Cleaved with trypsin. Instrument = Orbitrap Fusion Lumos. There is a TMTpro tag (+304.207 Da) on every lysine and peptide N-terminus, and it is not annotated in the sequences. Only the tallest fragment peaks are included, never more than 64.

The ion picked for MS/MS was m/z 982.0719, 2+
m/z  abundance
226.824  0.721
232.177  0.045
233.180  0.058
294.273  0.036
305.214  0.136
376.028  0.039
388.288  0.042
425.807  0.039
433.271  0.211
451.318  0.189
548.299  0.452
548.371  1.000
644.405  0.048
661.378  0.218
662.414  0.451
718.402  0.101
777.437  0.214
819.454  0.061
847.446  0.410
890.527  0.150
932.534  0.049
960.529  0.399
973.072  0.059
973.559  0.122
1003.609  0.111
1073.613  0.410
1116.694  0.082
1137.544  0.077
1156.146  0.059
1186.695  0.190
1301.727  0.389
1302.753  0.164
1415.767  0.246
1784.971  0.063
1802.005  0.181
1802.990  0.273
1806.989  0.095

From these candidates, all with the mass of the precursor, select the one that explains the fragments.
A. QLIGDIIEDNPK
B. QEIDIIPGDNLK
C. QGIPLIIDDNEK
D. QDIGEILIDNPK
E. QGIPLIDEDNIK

D, namely QDIGEILIDNPK.

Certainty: 99%
Matched peaks:
548.371 → y2
548.299 → b2
662.414 → y3
1073.613 → b7
847.446 → b5
960.529 → b6
1301.727 → b9
1415.767 → b10
661.378 → b3
777.437 → y4
433.271 → b1
1186.695 → b8
451.318 → y1
1302.753 → y9
890.527 → y5
305.214 → intact tag
973.559 → prec-17^2+
1003.609 → y6
718.402 → b4
1116.694 → y7
819.454 → a5
973.072 → prec-18^2+
932.534 → a6
644.405 → y3-18